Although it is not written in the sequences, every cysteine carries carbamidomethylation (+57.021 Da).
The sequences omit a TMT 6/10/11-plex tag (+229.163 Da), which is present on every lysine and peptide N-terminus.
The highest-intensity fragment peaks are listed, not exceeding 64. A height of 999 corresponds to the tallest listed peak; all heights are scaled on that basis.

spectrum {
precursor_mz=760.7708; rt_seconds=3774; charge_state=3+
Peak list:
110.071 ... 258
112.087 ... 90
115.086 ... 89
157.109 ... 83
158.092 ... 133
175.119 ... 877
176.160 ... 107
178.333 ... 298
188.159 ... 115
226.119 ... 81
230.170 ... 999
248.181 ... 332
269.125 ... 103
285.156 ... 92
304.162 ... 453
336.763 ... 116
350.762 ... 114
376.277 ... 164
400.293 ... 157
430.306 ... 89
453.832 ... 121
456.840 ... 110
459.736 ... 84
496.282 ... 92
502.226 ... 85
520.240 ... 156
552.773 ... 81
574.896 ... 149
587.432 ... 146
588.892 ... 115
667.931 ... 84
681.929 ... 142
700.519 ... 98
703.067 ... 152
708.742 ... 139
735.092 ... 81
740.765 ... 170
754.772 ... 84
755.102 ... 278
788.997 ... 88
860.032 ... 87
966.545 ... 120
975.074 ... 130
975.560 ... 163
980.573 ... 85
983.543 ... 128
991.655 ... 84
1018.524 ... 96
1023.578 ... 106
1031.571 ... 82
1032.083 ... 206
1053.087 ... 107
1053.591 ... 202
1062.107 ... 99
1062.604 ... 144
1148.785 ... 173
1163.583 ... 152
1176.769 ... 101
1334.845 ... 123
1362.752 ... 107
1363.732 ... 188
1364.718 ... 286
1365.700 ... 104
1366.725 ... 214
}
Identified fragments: y1 +R 175.119, y2 +E 304.162, y4 +SE 520.240, y7^2+ +LER 459.736, y9^2+ +GE 552.773, b1 +K 587.432, b2 +L 700.519, b2^2+ 350.762, b3^2+ +V 400.293, b4^2+ +I 456.840, b6 +LE(na) 1176.769, b6^2+ 588.892, b8^2+ +GE 681.929, b14^2+ 1053.591, y1-18 157.109, y1-17 158.092, y4-18 502.226, b13-17^2+ 980.573, a6 1148.785, precursor-18^3+ 754.772, precursor-17^3+ 755.102, Imm-R-17 112.087, intact tag 230.170
Best candidate: KLVILEGELERSEER and a sodium ion in place of a proton (+21.982 Da), position not fixed by the fragments, probable, 90%
Protein match: Tropomyosin beta chain (TPM2, P07951)
Location: 168-182
Species: Homo sapiens
Measured neutral mass: 2279.291 Da

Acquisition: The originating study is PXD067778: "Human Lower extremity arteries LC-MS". Sample source (organism): Homo sapiens. Sample conditions: material: lower extremity artery. Cleavage enzyme: trypsin. Mass spectrometer TripleTOF 5600, fragmentation HCD.